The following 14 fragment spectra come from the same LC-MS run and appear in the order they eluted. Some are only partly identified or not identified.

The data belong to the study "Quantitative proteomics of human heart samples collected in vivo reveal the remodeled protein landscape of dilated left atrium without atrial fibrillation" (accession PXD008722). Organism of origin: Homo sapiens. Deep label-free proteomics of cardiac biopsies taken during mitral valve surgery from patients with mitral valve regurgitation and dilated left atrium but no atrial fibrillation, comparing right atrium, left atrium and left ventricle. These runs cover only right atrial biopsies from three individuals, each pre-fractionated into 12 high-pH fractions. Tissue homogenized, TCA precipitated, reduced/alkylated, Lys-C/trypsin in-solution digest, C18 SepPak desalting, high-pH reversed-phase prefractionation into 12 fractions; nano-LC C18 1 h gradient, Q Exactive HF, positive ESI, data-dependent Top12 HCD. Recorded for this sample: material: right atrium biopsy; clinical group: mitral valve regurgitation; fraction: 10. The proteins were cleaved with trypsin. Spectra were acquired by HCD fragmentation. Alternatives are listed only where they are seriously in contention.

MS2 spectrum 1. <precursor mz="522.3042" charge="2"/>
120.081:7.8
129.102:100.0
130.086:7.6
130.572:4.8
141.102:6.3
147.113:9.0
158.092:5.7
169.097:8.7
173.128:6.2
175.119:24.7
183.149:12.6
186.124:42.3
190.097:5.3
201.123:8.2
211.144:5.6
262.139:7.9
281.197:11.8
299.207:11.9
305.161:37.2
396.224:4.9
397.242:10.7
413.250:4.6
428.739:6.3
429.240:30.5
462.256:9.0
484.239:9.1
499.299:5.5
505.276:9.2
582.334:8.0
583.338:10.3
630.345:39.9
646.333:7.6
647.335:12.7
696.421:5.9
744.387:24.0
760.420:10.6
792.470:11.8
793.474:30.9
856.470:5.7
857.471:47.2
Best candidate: GKINPASLDK at M+1
ID confidence: 0.90
Assigned peaks: 147.113 is y1, 262.139 is y2, 462.256 is y4, 630.345 is y6, 744.387 is y7, 857.471 is y8, 429.240 is y8(2+), 186.124 is b2, 299.207 is b3, 413.250 is b4, 129.102 is y1-18, 130.086 is y1-17, 169.097 is b2-17, 281.197 is b3-18, 396.224 is b4-17, 173.128 is int(SL-28), 201.123 is int(SL), 484.239 is int(PASLD)

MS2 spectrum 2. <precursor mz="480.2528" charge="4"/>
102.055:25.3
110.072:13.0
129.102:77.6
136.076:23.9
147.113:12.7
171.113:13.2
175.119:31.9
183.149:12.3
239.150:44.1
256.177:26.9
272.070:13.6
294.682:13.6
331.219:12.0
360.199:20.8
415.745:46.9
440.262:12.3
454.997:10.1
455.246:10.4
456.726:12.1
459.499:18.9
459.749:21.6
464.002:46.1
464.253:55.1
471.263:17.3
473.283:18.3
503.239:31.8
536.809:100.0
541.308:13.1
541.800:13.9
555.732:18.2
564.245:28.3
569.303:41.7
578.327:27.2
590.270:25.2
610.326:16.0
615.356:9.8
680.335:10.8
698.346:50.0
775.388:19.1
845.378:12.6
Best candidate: VRPSEEM[Oxidation]LELEKERR at M+1
ID confidence: 0.99
Assigned peaks: 175.119 is y1, 331.219 is y2, 294.682 is y4(2+), 415.745 is y6(2+), 536.809 is y8(2+), 610.326 is y9(2+), 256.177 is b2, 440.262 is b4, 569.303 is b5, 698.346 is b6, 845.378 is b7, 471.263 is y7-18(2+), 578.327 is y9-64(2+), 239.150 is b2-17, 680.335 is b6-18, 541.308 is a5, 464.002 is prec-64(4+), 102.055 is immonium E, 464.253 is prec-64(4+)+i

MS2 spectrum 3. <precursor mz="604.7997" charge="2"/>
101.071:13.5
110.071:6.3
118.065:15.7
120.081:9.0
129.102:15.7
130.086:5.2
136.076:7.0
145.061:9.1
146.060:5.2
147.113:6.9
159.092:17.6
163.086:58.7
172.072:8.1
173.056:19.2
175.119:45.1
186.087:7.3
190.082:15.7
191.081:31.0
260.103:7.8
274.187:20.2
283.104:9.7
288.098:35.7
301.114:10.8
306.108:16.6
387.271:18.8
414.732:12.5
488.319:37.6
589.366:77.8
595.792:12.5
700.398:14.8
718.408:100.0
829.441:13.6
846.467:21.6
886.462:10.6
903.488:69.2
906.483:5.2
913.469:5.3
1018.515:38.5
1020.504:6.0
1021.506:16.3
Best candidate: W[Trp->Kynurenin]DGQETTLVR
ID confidence: 0.90
Assigned peaks: 175.119 is y1, 274.187 is y2, 387.271 is y3, 488.319 is y4, 589.366 is y5, 718.408 is y6, 846.467 is y7, 903.488 is y8, 1018.515 is y9, 306.108 is b2, 700.398 is y6-18, 829.441 is y7-17, 414.732 is y7-18(2+), 886.462 is y8-17, 288.098 is b2-18, 163.086 is a1, 595.792 is prec-18(2+), 145.061 is int(DG-28), 173.056 is int(DG), 186.087 is int(GQ), 301.114 is int(DGQ), 101.071 is immonium Q, 159.092 is immonium W

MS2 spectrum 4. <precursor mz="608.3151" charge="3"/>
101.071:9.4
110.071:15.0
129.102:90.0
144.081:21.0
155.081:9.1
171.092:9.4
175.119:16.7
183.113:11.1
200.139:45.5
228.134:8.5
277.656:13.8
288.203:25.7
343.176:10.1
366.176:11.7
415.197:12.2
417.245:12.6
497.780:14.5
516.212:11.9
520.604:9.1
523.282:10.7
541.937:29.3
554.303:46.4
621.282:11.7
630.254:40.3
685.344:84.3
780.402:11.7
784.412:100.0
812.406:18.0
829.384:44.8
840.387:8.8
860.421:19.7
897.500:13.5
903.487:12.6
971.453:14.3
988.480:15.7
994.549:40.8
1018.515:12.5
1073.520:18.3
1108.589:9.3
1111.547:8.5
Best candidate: KAPGVM[Oxidation]DNPLVMHQ[Deamidated]LR
ID confidence: 0.65
Also possible: KAP[Oxidation]GVMDNPLVMHQ[Deamidated]LR (0.35)
The peaks do not settle the modification site.
Assigned peaks, taking the likeliest candidate: 175.119 is y1, 288.203 is y2, 417.245 is y3, 554.303 is y4, 277.656 is y4(2+), 685.344 is y5, 343.176 is y5(2+), 784.412 is y6, 897.500 is y7, 994.549 is y8, 497.780 is y8(2+), 1108.589 is y9, 812.406 is y14(2+), 541.937 is y14(3+), 200.139 is b2, 829.384 is b8, 415.197 is b8(2+), 780.402 is y14-64(2+), 183.113 is b2-17, 155.081 is int(PG), 516.212 is int(PGVM[Oxidation]D), 630.254 is int(PGVM[Oxidation]DN), 110.071 is immonium H

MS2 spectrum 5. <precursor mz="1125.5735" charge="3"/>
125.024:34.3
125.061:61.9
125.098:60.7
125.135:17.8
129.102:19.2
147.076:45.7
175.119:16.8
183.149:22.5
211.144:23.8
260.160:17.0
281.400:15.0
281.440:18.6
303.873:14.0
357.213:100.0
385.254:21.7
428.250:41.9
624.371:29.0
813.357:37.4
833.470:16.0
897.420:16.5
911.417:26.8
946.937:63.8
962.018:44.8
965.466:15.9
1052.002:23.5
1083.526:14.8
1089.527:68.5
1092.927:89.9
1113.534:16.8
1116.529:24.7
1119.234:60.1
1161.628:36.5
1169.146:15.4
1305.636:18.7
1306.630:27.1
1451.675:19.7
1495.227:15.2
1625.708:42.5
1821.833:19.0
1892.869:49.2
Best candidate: ENQEPLRSPEVGDEEALRPLTKENQEPLR at M+1
ID confidence: 0.60
Also possible: something else (0.40)
Assigned peaks: 175.119 is y1, 385.254 is y3, 962.018 is y16(2+), 1451.675 is b13, 1495.227 is b26(2+), 1119.234 is prec-18(3+)

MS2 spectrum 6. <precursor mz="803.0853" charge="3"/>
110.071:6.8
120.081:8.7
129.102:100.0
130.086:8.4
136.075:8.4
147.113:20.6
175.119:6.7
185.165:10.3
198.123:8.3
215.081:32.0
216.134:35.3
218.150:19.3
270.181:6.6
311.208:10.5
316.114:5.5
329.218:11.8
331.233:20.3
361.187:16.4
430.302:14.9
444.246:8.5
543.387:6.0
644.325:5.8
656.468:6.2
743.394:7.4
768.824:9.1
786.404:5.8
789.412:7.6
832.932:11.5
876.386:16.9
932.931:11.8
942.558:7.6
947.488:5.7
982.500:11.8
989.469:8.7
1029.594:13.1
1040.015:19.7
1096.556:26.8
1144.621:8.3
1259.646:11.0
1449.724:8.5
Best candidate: SKLDAEVSKW[Trp->Kynurenin]DDSGNDIIVLAK
ID confidence: 0.90
Assigned peaks: 147.113 is y1, 218.150 is y2, 331.233 is y3, 430.302 is y4, 543.387 is y5, 656.468 is y6, 942.558 is y9, 1029.594 is y10, 1144.621 is y11, 1259.646 is y12, 1449.724 is y13, 789.412 is y14(2+), 832.932 is y15(2+), 982.500 is y18(2+), 1040.015 is y19(2+), 1096.556 is y20(2+), 216.134 is b2, 329.218 is b3, 444.246 is b4, 644.325 is b6, 743.394 is b7, 876.386 is b16(2+), 932.931 is b17(2+), 989.469 is b18(2+), 129.102 is y1-18, 130.086 is y1-17, 198.123 is b2-18, 311.208 is b3-18, 316.114 is int(DAE)

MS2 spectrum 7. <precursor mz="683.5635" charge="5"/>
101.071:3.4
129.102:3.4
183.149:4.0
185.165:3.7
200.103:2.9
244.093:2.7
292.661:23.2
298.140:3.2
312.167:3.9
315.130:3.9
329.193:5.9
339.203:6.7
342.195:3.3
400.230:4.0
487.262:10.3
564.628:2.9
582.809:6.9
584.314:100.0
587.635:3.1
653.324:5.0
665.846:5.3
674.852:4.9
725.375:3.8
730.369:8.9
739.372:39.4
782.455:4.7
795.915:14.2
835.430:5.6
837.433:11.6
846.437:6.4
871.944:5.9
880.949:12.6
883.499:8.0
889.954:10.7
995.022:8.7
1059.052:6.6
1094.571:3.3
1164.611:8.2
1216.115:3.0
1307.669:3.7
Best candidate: VLSANRHGLSEPSEITSPIQAQDVTVVPSAPGR at M+1
ID confidence: 0.99
Assigned peaks: 329.193 is y3, 400.230 is y4, 487.262 is y5, 584.314 is y6, 292.661 is y6(2+), 342.195 is y7(2+), 782.455 is y8, 883.499 is y9, 1164.611 is b11, 582.809 is b11(2+), 674.852 is b13(2+), 739.372 is b14(2+), 795.915 is b15(2+), 846.437 is b16(2+), 564.628 is b16(3+), 889.954 is b17(2+), 995.022 is b19(2+), 1059.052 is b20(2+), 1094.571 is b21(2+), 1216.115 is b23(2+), 312.167 is y3-17, 665.846 is b13-18(2+), 730.369 is b14-18(2+), 837.433 is b16-18(2+), 880.949 is b17-18(2+), 1307.669 is b25-17(2+), 185.165 is a2, 200.103 is int(QA), 244.093 is int(QD), 315.130 is int(AQD), 339.203 is int(PIQ), 653.324 is int(PIQAQD), 101.071 is immonium Q

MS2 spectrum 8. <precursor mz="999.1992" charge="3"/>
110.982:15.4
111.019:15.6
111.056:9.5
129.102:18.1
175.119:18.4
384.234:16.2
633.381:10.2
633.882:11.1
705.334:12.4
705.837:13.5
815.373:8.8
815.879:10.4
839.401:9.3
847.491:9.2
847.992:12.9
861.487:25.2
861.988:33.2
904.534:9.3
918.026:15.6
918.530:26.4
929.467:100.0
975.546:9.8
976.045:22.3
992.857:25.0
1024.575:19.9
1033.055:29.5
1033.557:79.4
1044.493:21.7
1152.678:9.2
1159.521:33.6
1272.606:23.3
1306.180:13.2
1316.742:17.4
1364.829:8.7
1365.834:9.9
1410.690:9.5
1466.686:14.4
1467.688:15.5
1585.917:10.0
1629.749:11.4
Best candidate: LNRPLTLSEKIVYGHLDDPASQEIER at M+2
ID confidence: 0.90
Assigned peaks: 175.119 is y1, 929.467 is y8, 1044.493 is y9, 1159.521 is y10, 1272.606 is y11, 705.334 is y12(2+), 1466.686 is y13, 1629.749 is y14, 815.373 is y14(2+), 384.234 is b3, 1024.575 is b9, 1152.678 is b10, 633.381 is b11(2+), 1364.829 is b12, 861.487 is b15(2+), 918.026 is b16(2+), 975.546 is b17(2+), 1033.055 is b18(2+), 992.857 is prec-17(3+), 633.882 is b11(2+)+i, 705.837 is y12(2+)+i, 815.879 is y14(2+)+i, 861.988 is b15(2+)+i, 918.530 is b16(2+)+i, 976.045 is b17(2+)+i, 1033.557 is b18(2+)+i, 1365.834 is b12+i, 1467.688 is y13+i

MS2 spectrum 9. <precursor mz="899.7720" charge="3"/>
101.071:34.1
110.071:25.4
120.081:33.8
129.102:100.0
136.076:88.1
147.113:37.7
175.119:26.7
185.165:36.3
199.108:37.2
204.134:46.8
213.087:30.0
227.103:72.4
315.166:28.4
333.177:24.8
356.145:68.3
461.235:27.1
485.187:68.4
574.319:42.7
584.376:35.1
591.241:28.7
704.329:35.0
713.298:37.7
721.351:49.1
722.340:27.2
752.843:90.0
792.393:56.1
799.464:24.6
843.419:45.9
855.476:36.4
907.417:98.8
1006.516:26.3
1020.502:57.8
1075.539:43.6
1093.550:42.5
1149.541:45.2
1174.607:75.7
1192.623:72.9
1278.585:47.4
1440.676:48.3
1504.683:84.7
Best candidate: ETYSQLGKVSVPEEELDAM[Oxidation]LQEGK at M+1
ID confidence: 0.99
Assigned peaks: 147.113 is y1, 204.134 is y2, 333.177 is y3, 461.235 is y4, 574.319 is y5, 721.351 is y6, 792.393 is y7, 907.417 is y8, 1020.502 is y9, 1149.541 is y10, 1278.585 is y11, 1504.683 is y13, 752.843 is y13(2+), 722.340 is b6, 1006.516 is b9, 1093.550 is b10, 1192.623 is b11, 129.102 is y1-18, 315.166 is y3-18, 843.419 is y8-64, 1440.676 is y13-64, 213.087 is b2-18, 591.241 is b5-18, 1075.539 is b10-18, 1174.607 is b11-18, 199.108 is int(PE-28), 227.103 is int(PE), 356.145 is int(PEE), 485.187 is int(PEEE), 713.298 is int(PEEELD), 101.071 is immonium Q, 136.076 is immonium Y

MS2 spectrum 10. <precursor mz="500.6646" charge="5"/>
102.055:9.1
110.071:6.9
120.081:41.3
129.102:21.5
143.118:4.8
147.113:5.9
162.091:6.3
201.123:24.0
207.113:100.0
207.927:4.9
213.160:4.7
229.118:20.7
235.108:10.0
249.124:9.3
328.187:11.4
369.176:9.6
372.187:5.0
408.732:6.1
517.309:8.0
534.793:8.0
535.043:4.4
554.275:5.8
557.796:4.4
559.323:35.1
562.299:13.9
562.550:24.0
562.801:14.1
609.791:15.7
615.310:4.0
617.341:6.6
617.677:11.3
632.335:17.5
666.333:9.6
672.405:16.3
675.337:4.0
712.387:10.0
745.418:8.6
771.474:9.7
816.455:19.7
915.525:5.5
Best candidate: SFEN[Deamidated]GIGKELHEQLVALDKQNK at M+1
ID confidence: 0.75
Also possible: SFENGIGKELHEQ[Deamidated]LVALDKQNK at M+1 (0.10)
Assigned peaks, taking the likeliest candidate: 147.113 is y1, 517.309 is y4, 632.335 is y5, 745.418 is y6, 816.455 is y7, 408.732 is y7(2+), 915.525 is y8, 617.341 is y16(3+), 712.387 is y19(3+), 235.108 is b2, 129.102 is y1-18, 372.187 is y3-17, 615.310 is y5-17, 207.113 is a2, 201.123 is int(LD-28), 213.160 is int(LV), 229.118 is int(LD), 102.055 is immonium E, 110.071 is immonium H, 120.081 is immonium F, 617.677 is y16(3+)+i

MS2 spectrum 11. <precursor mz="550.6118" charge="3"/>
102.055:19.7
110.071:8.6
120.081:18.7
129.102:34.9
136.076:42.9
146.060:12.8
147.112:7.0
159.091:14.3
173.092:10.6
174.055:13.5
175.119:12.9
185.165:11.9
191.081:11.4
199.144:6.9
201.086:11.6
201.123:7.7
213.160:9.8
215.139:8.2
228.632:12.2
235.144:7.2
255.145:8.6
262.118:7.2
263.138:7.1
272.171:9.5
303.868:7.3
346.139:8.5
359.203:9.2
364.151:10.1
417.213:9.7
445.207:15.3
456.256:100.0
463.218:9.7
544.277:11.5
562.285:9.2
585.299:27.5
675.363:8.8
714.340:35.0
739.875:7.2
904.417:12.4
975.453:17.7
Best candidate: EAYVVLAW[Trp->Kynurenin]EEPSPR
ID confidence: 0.90
Assigned peaks: 175.119 is y1, 272.171 is y2, 359.203 is y3, 456.256 is y4, 228.632 is y4(2+), 585.299 is y5, 714.340 is y6, 904.417 is y7, 975.453 is y8, 201.086 is b2, 364.151 is b3, 463.218 is b4, 562.285 is b5, 255.145 is y2-17, 346.139 is b3-18, 445.207 is b4-18, 544.277 is b5-18, 102.055 is a1, 173.092 is a2, 185.165 is int(VL-28), 199.144 is int(VV), 213.160 is int(VL), 235.144 is int(YV-28), 262.118 is int(AW[Trp->Kynurenin]), 263.138 is int(YV), 136.076 is immonium Y, 159.091 is immonium W

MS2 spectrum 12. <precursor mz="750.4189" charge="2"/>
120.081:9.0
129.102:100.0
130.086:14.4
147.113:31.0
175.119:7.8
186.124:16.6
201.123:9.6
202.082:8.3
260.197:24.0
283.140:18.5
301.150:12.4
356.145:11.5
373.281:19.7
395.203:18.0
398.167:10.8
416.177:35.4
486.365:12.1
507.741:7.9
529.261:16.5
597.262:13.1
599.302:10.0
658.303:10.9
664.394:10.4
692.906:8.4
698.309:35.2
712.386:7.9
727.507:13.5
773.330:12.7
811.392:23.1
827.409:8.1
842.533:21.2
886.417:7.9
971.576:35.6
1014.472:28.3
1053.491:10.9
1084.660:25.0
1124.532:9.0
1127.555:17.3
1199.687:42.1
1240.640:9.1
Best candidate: DGKDLEDLQILIK
ID confidence: 0.99
Assigned peaks: 147.113 is y1, 260.197 is y2, 373.281 is y3, 486.365 is y4, 727.507 is y6, 842.533 is y7, 971.576 is y8, 1084.660 is y9, 1199.687 is y10, 664.394 is y11(2+), 692.906 is y12(2+), 301.150 is b3, 416.177 is b4, 529.261 is b5, 658.303 is b6, 773.330 is b7, 886.417 is b8, 1014.472 is b9, 507.741 is b9(2+), 1127.555 is b10, 1240.640 is b11, 129.102 is y1-18, 130.086 is y1-17, 283.140 is b3-18, 398.167 is b4-18, 186.124 is int(GK)

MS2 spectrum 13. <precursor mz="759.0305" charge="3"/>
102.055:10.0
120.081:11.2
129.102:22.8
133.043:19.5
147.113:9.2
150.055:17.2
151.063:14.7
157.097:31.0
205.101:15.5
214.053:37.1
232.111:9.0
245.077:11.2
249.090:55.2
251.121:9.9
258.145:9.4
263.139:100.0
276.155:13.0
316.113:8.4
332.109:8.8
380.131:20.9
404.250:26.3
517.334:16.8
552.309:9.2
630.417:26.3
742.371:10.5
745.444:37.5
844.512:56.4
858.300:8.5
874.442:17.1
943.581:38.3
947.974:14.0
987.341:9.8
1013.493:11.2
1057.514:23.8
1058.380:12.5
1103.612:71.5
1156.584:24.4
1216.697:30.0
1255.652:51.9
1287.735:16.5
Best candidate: TM[Oxidation]MFSEDEALC[Carbamidomethyl]VVDLLKEK at M+1
ID confidence: 0.98
Assigned peaks: 147.113 is y1, 276.155 is y2, 404.250 is y3, 517.334 is y4, 630.417 is y5, 745.444 is y6, 844.512 is y7, 943.581 is y8, 1103.612 is y9, 552.309 is y9(2+), 1216.697 is y10, 1287.735 is y11, 874.442 is y15(2+), 947.974 is y16(2+), 1013.493 is y17(2+), 249.090 is b2, 380.131 is b3, 858.300 is b7, 987.341 is b8, 1058.380 is b9, 129.102 is y1-18, 258.145 is y2-18, 245.077 is int(ED), 316.113 is int(DEA), 332.109 is int(SED), 102.055 is immonium E, 120.081 is immonium F, 133.043 is immonium C(cam)

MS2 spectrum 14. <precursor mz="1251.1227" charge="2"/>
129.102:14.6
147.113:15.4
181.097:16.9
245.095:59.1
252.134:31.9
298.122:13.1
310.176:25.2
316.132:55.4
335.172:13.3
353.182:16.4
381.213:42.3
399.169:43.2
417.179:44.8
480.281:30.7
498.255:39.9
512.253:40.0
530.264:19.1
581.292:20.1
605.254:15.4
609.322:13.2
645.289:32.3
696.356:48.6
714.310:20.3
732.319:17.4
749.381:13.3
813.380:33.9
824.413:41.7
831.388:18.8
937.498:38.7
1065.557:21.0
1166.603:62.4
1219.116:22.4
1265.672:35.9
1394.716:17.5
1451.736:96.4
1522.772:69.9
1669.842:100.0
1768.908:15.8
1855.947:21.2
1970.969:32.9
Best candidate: M[Oxidation]PATIDSVFAGEVTQLQSEVAYK at M+1
ID confidence: 0.95
Assigned peaks: 147.113 is y1, 310.176 is y2, 381.213 is y3, 480.281 is y4, 609.322 is y5, 696.356 is y6, 824.413 is y7, 937.498 is y8, 1065.557 is y9, 1166.603 is y10, 1265.672 is y11, 1394.716 is y12, 1451.736 is y13, 1522.772 is y14, 1669.842 is y15, 1768.908 is y16, 1855.947 is y17, 1970.969 is y18, 245.095 is b2, 316.132 is b3, 417.179 is b4, 530.264 is b5, 645.289 is b6, 732.319 is b7, 831.388 is b8, 129.102 is y1-18, 181.097 is b2-64, 252.134 is b3-64, 298.122 is b3-18, 353.182 is b4-64, 399.169 is b4-18, 512.253 is b5-18, 581.292 is b6-64, 714.310 is b7-18, 813.380 is b8-18, 498.255 is int(PATID)